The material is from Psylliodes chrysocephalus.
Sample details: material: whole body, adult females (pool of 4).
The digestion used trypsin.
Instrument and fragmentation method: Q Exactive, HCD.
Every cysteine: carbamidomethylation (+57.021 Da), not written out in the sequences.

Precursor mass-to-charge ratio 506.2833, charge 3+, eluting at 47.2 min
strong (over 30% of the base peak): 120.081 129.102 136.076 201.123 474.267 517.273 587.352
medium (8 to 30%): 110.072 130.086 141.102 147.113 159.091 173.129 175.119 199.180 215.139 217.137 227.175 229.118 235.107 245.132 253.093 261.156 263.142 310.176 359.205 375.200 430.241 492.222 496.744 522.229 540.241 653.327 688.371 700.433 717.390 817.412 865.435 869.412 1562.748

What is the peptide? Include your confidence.
KDLLSMEIIVNNK (0.99)

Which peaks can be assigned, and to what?
474.267 [y4], 129.102 [y1-H2O], 587.352 [y5], 817.412 [b7], 375.200 [y3], 147.113 [y1], 261.156 [y2], 688.371 [b6], 700.433 [y6], 130.086 [y1-NH3]

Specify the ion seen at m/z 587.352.
The peak at m/z 587.352 belongs to y5, i.e. the last 5 residues (IVNNK), charge 1+.

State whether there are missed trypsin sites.
The number of missed sites is 1: after K1.

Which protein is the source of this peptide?
UTP--glucose-1-phosphate uridylyltransferase (PSYICH_LOCUS2641, A0A9P0CL36), residues 350 to 362.

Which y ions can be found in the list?
y1, y2, y3, y4, y5 and y6.